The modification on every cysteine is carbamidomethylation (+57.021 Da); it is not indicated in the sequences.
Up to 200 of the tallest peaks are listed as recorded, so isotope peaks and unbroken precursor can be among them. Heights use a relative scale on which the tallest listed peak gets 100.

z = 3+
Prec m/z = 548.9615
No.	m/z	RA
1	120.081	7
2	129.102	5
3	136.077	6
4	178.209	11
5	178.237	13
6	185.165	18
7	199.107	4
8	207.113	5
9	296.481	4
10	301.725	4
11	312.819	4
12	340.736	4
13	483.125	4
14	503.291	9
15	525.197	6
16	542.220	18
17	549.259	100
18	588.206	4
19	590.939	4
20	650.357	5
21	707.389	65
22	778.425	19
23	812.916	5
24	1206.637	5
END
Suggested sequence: VIPESGGNLAGFSIQR (strong)
Modifications: none
Molecular formula: C72H117N21O23
Calculated mass: 1643.8631 Da
Explained intensity: 44%
Bonds covered: 5 of 15
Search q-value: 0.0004
Residues the ladder does not order: V1-E4, S5-L9, S13-R16
What each peak is:
120.081  immonium F
185.165  a2
503.291  y4
542.220  internal PESGGN
650.357  y5
707.389  y6
778.425  y7
1206.637  y12

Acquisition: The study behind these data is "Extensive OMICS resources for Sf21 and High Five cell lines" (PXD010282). Organisms in this study: Spodoptera frugiperda and Trichoplusia ni. Experimental condition: strain: High Five; material: cells; extract: tryptic peptides, high pH reversed-phase prefractionated; method: MaxQuant Andromeda peak list, HCD FTMS. Digestion protease: trypsin. Processing: isotope clusters collapsed and converted to charge 1; other peaks left as measured.